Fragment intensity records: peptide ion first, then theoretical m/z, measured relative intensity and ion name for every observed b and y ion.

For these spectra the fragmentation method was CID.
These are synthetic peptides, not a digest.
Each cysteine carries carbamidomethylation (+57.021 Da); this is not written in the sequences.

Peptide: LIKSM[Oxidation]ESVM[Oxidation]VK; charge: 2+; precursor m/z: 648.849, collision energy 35
[
227.175 0.031 b(2)
246.181 0.022 y(2)
290.162 0.004 y(5)++
355.270 0.036 b(3)
393.217 0.071 y(3)
403.210 0.004 b(7)++
428.201 0.012 y(7)++
442.302 0.052 b(4)
452.744 0.009 b(8)++
471.717 0.016 y(8)++
492.285 0.075 y(4)
535.765 1.000 y(9)++
579.317 0.108 y(5)
589.338 0.041 b(5)
592.307 0.138 y(10)++
708.360 0.085 y(6)
718.380 0.056 b(6)
805.412 0.021 b(7)
855.395 0.083 y(7)
904.481 0.033 b(8)
942.427 0.502 y(8)
1051.516 0.039 b(9)
1070.522 0.138 y(9)
1150.585 0.100 b(10)
1183.606 0.001 y(10)
]

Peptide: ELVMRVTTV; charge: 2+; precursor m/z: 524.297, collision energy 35
[
219.134 0.479 y(2)
243.134 0.286 b(2)
288.179 0.024 y(5)++
315.176 0.108 b(5)++
320.182 0.568 y(3)
342.202 0.215 b(3)
353.699 0.052 y(6)++
403.234 0.537 y(7)++
415.234 0.068 b(7)++
419.250 0.537 y(4)
465.758 0.805 b(8)++
473.243 0.094 b(4)
575.351 0.952 y(5)
629.344 0.197 b(5)
706.392 1.000 y(6)
728.412 0.225 b(6)
805.460 0.854 y(7)
829.460 0.300 b(7)
918.544 0.015 y(8)
930.508 0.141 b(8)
]

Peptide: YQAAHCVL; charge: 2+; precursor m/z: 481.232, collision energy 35
[
231.170 0.022 y(2)
286.135 0.004 b(5)++
292.129 0.460 b(2)
300.152 0.001 y(5)++
363.166 0.084 b(3)
366.150 0.093 b(6)++
391.201 0.083 y(3)
399.700 0.038 y(7)++
415.684 0.741 b(7)++
434.203 0.031 b(4)
528.260 0.079 y(4)
571.262 0.073 b(5)
599.297 0.112 y(5)
670.334 1.000 y(6)
731.293 0.063 b(6)
798.393 0.025 y(7)
830.361 0.330 b(7)
]